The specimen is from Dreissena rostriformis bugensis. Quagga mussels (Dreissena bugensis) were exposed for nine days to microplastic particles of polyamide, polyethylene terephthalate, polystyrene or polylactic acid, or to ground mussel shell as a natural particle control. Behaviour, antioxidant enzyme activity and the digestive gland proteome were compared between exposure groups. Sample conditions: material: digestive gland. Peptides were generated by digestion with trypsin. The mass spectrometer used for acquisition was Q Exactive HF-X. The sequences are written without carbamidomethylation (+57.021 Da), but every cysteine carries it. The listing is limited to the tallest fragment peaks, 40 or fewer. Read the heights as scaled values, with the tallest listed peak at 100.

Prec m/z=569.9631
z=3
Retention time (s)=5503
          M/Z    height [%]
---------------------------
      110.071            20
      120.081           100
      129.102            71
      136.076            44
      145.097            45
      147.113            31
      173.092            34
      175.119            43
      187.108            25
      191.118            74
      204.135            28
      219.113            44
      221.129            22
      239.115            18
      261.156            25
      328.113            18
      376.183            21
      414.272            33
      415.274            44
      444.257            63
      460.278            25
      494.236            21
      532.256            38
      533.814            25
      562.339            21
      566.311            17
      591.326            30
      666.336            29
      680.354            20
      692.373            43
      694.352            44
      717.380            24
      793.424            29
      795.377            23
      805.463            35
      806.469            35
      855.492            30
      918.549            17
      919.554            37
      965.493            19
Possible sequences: {"THYLDTTALTFPATR": 0.90}
Modified residues: none
Elemental formula: C77H118N20O24
Precursor error: +2.7 ppm
Explained intensity: 32%
Protein: Adapter molecule Crk (DPMN_008509, A0A9D4MV96)
Measured neutral mass: 1706.867 Da
Order taken from the database: T1-H2, Y3-A8, P12-T14
Ions assigned:
m/z 110.071: imm. H
m/z 120.081: imm. F
m/z 136.076: imm. Y
m/z 175.119: y1
m/z 239.115: b2
m/z 444.257: y4
m/z 591.326: y5
m/z 692.373: y6
m/z 805.463: y7
m/z 806.469: y7+i